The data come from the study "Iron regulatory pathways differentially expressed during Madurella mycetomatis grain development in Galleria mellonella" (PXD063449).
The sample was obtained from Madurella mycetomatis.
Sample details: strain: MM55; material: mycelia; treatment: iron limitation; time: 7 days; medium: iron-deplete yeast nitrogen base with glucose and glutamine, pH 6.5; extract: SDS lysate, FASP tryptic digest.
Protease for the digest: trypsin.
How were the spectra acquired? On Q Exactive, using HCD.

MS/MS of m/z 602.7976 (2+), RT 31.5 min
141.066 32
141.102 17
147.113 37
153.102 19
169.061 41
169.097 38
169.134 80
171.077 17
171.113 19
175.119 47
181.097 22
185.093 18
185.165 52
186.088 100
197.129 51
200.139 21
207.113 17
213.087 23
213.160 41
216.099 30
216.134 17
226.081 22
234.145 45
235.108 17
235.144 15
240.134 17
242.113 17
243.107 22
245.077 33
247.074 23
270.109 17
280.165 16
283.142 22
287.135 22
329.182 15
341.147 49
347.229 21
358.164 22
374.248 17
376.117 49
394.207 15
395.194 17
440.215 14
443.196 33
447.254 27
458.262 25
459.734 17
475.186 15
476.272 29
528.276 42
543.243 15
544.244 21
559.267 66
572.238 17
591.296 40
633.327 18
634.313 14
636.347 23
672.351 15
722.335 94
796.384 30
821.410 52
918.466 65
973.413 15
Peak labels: 147.113 -> y1 +K, 234.145 -> y2 +S, 347.229 -> y3 +L, 476.272 -> y4 +E, 591.296 -> y5 +D, 722.335 -> y6 +M, 821.410 -> y7 +V, 918.466 -> y8 +P, 459.734 -> y8 2+, 186.088 -> b2 +AN, 287.135 -> b3 +T, 216.134 -> y2-H2O, 458.262 -> y4-H2O, 169.061 -> b2-NH3, 270.109 -> b3-NH3, 358.164 -> internal DEL, 376.117 -> internal MDE, 443.196 -> internal PVMD, 475.186 -> internal VMDE, 572.238 -> internal PVMDE
Top hit: ANTPVMDELSK
Match confidence: 0.99
Modified residues: none | Molecular formula: C50H85N13O19S | Monoisotopic mass: 1203.5805 Da | Error: +0.1 ppm | Intensity explained: 40% | Backbone bonds with an ion: 9 of 10 | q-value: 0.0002 | Stretches of unproven order: A1-N2